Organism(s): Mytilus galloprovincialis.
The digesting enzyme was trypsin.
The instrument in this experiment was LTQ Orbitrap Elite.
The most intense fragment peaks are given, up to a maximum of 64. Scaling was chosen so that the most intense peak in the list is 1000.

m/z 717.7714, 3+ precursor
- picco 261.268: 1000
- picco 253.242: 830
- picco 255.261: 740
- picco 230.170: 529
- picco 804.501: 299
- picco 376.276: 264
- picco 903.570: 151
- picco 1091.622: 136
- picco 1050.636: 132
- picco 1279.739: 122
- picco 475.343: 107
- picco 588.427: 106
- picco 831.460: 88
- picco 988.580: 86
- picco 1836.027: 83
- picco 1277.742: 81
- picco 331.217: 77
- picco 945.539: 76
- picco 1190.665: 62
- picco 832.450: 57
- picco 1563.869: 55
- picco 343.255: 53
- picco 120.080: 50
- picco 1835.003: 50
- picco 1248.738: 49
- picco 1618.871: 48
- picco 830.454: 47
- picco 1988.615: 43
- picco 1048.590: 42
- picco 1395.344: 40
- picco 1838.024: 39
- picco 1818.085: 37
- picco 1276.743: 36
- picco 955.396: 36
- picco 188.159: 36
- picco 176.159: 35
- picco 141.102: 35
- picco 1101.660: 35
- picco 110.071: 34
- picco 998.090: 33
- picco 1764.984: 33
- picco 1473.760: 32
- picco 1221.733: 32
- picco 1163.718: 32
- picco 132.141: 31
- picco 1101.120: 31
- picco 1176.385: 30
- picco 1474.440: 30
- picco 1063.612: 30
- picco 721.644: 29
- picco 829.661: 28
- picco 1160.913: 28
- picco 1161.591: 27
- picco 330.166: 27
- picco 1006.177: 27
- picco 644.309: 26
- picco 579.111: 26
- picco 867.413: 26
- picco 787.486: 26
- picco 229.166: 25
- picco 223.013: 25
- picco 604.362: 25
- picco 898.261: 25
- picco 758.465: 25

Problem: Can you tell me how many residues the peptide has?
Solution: 13 amino acid residues.

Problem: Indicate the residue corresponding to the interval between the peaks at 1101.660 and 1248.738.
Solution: The residue matching the gap of 147.078 is phenylalanine (F), residue mass 147.068.

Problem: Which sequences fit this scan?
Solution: (tmt)-TANK(tmt)DIFVSELVK(tmt)
Reliability: 99%

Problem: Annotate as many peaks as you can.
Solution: imm. F = 120.080, cleaved tag = 230.170, int SEL = 330.166, b1 = 331.217, y1 = 376.276, y2 = 475.343, y3 = 588.427, y5 = 804.501, y6 = 903.570, b5 = 988.580, y7 = 1050.636, b6 = 1101.660, y8 = 1163.718, b7 = 1248.738, b10 = 1563.869

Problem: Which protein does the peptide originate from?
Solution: Receptor-interacting serine/threonine-protein kinase 5 (MGAL_10B022199, A0A8B6D3Z5), residues 35 to 47.

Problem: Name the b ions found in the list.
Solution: b1, b5, b6, b7 and b10.